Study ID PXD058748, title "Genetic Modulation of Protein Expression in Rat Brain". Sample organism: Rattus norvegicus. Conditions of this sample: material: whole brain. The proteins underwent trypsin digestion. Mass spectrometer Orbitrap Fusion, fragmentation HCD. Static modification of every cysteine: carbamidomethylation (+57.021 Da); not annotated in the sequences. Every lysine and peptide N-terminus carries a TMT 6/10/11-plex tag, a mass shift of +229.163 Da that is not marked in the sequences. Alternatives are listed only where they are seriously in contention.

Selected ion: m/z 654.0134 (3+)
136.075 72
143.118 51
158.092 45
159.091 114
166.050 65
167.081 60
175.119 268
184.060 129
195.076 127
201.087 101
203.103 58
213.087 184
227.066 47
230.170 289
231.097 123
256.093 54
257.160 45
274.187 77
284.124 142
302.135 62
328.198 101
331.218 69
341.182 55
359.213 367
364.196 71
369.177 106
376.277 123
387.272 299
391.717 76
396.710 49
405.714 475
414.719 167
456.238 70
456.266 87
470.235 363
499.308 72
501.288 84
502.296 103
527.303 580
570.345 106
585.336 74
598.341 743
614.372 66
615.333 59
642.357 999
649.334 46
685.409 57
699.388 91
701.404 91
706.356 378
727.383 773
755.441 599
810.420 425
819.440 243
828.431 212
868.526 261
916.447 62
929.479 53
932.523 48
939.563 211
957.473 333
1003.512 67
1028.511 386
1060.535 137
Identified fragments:
| m/z | ion |
|---|---|
| 175.119 | y1 |
| 274.187 | y2 |
| 387.272 | y3 |
| 502.296 | y4 |
| 649.334 | y5 |
| 706.356 | y6 |
| 819.440 | y7 |
| 932.523 | y8 |
| 359.213 | b1 |
| 456.266 | b2 |
| 527.303 | b3 |
| 598.341 | b4 |
| 727.383 | b5 |
| 828.431 | b6 |
| 957.473 | b7 |
| 1028.511 | b8 |
| 158.092 | y1-17 |
| 257.160 | y2-17 |
| 585.336 | y5-64 |
| 642.357 | y6-64 |
| 755.441 | y7-64 |
| 868.526 | y8-64 |
| 939.563 | y9-64 |
| 810.420 | b6-18 |
| 331.218 | a1 |
| 499.308 | a3 |
| 570.345 | a4 |
| 699.388 | a5 |
| 929.479 | a7 |
| 201.087 | AE internal |
| 203.103 | ET-28 internal |
| 213.087 | ET-18 internal |
| 231.097 | ET internal |
| 284.124 | AET-18 internal |
| 302.135 | AET internal |
| 369.177 | PAAE internal |
| 230.170 | whole tag |
Putative IDs:
1. EPAAETEALLGM(ox)DLVR (very high, 99%)
Theoretical neutral mass: 1959.0186 Da | Precursor error: -0.1 ppm | Matched intensity: 76% | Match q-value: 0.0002 | Taxon: Rattus norvegicus